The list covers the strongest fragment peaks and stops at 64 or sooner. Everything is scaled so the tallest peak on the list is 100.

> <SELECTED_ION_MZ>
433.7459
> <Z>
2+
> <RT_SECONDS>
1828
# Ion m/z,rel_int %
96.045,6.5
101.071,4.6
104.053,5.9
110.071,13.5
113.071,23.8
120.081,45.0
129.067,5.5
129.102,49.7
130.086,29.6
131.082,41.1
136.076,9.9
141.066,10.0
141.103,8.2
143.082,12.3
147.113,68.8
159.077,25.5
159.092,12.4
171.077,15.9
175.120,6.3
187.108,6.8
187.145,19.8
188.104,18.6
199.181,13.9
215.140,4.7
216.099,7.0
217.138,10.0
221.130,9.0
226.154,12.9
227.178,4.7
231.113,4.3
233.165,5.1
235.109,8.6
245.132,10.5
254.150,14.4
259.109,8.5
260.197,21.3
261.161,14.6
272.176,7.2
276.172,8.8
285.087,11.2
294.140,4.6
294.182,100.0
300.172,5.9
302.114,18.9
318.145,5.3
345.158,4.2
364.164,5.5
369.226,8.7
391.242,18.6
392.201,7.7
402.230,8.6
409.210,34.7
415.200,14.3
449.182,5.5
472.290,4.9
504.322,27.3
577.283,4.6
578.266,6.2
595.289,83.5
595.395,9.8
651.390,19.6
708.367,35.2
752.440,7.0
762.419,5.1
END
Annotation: 147.113 [y1 +K]; 260.197 [y2 +I]; 391.242 [y3 +M]; 504.322 [y4 +L]; 651.390 [y5 +F]; 752.440 [y6 +T]; 216.099 [b2 +NT]; 129.102 [y1-18]; 130.086 [y1-17]; 345.158 [b3-18]; 188.104 [a2]; 392.201 [int. FLM]; 104.053 [immonium M]; 120.081 [immonium F]
Putative peptide: NTFLMIK
Confidence in the match: 99%
PTMs: none; Molecular formula: C40H67N9O10S; Calculated monoisotopic mass: 865.4732 Da; Mass error: +4.7 ppm; Order not fixed by the main ion series: none

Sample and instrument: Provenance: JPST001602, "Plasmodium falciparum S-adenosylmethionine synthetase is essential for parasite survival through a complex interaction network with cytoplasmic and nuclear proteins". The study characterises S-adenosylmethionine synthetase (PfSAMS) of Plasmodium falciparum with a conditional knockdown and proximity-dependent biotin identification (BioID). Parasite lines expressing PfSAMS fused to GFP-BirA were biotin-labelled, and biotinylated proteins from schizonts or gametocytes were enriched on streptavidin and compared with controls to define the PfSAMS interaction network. Experimental condition: organism: Plasmodium falciparum; strain: NF54; extract: streptavidin pull-down of biotinylated proteins; method: nanoLC-MS/MS Orbitrap Exploris 480 DDA positive mode. The peptides result from digestion with trypsin. Note that fragmentation was by HCD.